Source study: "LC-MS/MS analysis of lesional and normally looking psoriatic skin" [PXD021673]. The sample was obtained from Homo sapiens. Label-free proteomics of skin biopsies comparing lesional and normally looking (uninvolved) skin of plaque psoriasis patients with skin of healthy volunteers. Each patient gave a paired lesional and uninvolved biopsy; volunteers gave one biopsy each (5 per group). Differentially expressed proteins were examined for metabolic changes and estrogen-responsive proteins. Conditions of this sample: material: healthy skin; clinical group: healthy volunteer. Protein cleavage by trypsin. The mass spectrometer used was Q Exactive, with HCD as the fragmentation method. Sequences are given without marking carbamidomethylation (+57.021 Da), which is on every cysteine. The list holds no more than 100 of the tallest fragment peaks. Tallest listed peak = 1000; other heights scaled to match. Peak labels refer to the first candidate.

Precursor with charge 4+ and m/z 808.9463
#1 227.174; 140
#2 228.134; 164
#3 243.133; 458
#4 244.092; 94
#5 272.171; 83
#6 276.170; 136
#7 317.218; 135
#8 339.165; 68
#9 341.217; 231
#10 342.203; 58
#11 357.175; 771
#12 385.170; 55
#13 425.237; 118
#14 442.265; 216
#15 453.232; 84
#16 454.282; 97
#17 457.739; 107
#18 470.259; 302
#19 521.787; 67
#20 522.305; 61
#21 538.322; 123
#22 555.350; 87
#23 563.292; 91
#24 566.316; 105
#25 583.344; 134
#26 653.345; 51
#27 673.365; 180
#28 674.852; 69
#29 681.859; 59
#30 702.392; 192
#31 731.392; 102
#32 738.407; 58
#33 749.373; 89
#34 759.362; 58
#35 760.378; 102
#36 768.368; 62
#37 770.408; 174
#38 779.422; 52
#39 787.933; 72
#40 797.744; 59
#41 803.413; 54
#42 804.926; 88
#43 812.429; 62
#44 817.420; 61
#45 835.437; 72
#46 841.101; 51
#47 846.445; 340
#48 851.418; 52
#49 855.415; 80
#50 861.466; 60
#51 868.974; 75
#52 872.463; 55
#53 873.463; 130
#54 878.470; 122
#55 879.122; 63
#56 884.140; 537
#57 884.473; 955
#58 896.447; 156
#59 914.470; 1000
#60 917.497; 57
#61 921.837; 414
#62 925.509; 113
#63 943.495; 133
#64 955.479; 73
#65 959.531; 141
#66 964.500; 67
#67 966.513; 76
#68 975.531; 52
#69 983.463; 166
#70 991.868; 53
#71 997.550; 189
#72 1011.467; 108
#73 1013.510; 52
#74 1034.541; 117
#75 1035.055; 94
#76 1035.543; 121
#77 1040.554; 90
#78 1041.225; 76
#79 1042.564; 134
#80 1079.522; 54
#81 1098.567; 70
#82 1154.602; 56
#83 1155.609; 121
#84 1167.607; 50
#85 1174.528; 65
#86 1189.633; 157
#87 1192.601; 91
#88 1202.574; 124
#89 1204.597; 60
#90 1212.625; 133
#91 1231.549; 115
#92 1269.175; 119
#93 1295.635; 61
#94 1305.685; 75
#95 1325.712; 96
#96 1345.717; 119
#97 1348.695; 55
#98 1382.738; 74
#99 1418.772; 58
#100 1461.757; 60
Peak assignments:
227.174 int(LL)
228.134 int(NL)
243.133 b2
244.092 int(EN)
276.170 int(FK)
317.218 y3
339.165 b3-H2O
341.217 int(NLL)
342.203 int(LLD)
357.175 b3
442.265 a4
453.232 b4-NH3
454.282 y4
457.739 y8++
470.259 b4
521.787 y9++
555.350 a5
566.316 b5-NH3
583.344 b5
673.365 y12++
702.392 y6
770.408 y20+++
817.420 y7
846.445 y22+++
884.140 y23+++
884.473 y23+++ iso1
914.470 y8
921.837 y24+++
959.531 y25+++
997.550 y26+++
1034.541 y18++
1040.554 y27+++
1042.564 y9
1098.567 y19++
1189.633 y10
1212.625 y21++
1269.175 y22++
1325.712 y23++
1345.717 y12
Candidate: LENLLLLDLQHNRLSDGVFKPDTFHGLK, high
Modified residues: none
Molecular formula: C147H234N40O42
Precursor mass error: +4.8 ppm
Explained intensity: 64%
Bonds covered: 18 of 27
Protein match: Prolargin (PRELP, P51888)
Organism: Homo sapiens
Neutral mass: 3231.756 Da